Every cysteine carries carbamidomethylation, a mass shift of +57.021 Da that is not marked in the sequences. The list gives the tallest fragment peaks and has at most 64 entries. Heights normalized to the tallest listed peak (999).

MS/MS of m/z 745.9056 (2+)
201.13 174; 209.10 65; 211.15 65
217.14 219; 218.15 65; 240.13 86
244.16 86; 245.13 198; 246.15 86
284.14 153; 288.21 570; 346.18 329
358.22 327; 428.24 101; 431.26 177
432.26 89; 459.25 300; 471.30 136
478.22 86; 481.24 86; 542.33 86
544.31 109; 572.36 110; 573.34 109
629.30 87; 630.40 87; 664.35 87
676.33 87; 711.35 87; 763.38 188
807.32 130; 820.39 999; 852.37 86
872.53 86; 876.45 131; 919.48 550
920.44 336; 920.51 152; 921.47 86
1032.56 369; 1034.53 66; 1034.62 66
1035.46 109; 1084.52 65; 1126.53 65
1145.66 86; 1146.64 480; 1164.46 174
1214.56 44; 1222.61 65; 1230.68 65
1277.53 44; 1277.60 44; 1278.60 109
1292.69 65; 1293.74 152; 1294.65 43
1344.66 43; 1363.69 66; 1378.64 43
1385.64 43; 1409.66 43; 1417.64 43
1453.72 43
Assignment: TPFLLVGTQMDLR
Posterior probability: 99%
Modified residues: none
Theoretical neutral mass: 1489.7963 Da
Precursor error: +0.2 ppm
Matched intensity: 39%
Cleavages seen: 7 of 12
Precursor neutral mass: 1489.797 Da
Residues whose order the peaks leave open: T1-P2, T8-D11, L12-R13
Peak identities:
201.13 174 n/a; 209.10 65 n/a; 211.15 65 n/a
217.14 219 n/a; 218.15 65 n/a; 240.13 86 n/a
244.16 86 n/a; 245.13 198 n/a; 246.15 86 n/a
284.14 153 n/a; 288.21 570 y2; 346.18 329 b3
358.22 327 n/a; 428.24 101 n/a; 431.26 177 a4
432.26 89 n/a; 459.25 300 b4; 471.30 136 int PFLL
478.22 86 n/a; 481.24 86 n/a; 542.33 86 n/a
544.31 109 n/a; 572.36 110 n/a; 573.34 109 n/a
629.30 87 n/a; 630.40 87 n/a; 664.35 87 n/a
676.33 87 n/a; 711.35 87 n/a; 763.38 188 y6
807.32 130 n/a; 820.39 999 y7; 852.37 86 n/a
872.53 86 n/a; 876.45 131 n/a; 919.48 550 y8
920.44 336 n/a; 920.51 152 n/a; 921.47 86 n/a
1032.56 369 y9; 1034.53 66 n/a; 1034.62 66 n/a
1035.46 109 n/a; 1084.52 65 n/a; 1126.53 65 n/a
1145.66 86 n/a; 1146.64 480 n/a; 1164.46 174 n/a
1214.56 44 n/a; 1222.61 65 n/a; 1230.68 65 n/a
1277.53 44 n/a; 1277.60 44 n/a; 1278.60 109 n/a
1292.69 65 y11; 1293.74 152 n/a; 1294.65 43 n/a
1344.66 43 n/a; 1363.69 66 n/a; 1378.64 43 n/a
1385.64 43 n/a; 1409.66 43 n/a; 1417.64 43 n/a
1453.72 43 n/a

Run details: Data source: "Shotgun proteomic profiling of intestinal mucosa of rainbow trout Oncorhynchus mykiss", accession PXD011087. The sample was taken from Oncorhynchus mykiss. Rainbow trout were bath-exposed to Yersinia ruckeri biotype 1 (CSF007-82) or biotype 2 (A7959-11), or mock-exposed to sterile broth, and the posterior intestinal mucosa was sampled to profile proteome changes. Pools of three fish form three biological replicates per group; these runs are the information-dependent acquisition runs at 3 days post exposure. Recorded for this sample: material: posterior intestinal mucosa; treatment: Yersinia ruckeri biotype 1 (CSF007-82) bath exposure; time: 3 days post exposure; extract: FASP tryptic digest. Protease used: trypsin. Analysis was carried out on TripleTOF 5600.